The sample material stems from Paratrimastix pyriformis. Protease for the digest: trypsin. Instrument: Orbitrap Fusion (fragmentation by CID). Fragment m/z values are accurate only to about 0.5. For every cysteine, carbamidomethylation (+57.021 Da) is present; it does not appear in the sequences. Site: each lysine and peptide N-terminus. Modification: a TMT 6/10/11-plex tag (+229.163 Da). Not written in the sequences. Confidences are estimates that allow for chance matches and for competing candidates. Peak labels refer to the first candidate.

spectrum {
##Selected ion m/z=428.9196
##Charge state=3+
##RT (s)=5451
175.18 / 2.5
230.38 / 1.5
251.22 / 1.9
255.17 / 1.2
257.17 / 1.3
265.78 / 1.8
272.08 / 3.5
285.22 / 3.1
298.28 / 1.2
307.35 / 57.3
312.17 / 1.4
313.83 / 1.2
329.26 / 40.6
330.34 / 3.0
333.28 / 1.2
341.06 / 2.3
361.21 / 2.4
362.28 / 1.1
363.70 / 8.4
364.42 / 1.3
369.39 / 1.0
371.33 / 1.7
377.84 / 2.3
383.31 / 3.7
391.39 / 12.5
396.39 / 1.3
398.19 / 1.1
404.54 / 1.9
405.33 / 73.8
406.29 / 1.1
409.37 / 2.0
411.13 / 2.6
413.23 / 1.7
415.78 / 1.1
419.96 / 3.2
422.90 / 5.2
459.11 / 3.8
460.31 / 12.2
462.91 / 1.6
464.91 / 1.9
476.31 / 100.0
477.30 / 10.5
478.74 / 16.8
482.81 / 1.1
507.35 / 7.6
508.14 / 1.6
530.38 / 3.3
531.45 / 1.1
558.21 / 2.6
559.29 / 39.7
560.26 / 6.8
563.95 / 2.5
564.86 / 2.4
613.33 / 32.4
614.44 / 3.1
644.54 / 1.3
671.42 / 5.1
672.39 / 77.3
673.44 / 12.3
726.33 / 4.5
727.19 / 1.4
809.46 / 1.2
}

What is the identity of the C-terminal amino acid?
The residue is arginine (R).

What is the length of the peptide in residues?
Its length is 9 residues.

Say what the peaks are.
476.31 y4; 672.39 b4; 405.33 b5(2+); 307.35 y5(2+); 329.26 y3; 559.29 b3; 613.33 y5; 478.74 b6(2+); 673.44 b4 M+1; 460.31 b2; 477.30 y4 M+1; 363.70 y6(2+); 507.35 b7(2+); 560.26 b3 M+1; 726.33 y6; 272.08 y2; 614.44 y5 M+1; 175.18 y1; 361.21 b1; 727.19 y6 M+1

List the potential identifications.
MVVLHFGPR
Est. probability: 99%

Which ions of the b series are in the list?
b1, b2, b3, b4, b5, b6 and b7.

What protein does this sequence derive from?
Carbohydrate kinase PfkB domain-containing protein (PAPYR_10544, A0ABQ8UBI0), residues 409 to 417.

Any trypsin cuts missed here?
Missed cleavages: none.

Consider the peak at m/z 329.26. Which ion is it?
The peak at m/z 329.26 is the ion y3, which here means the last 3 residues (GPR), charge 1+.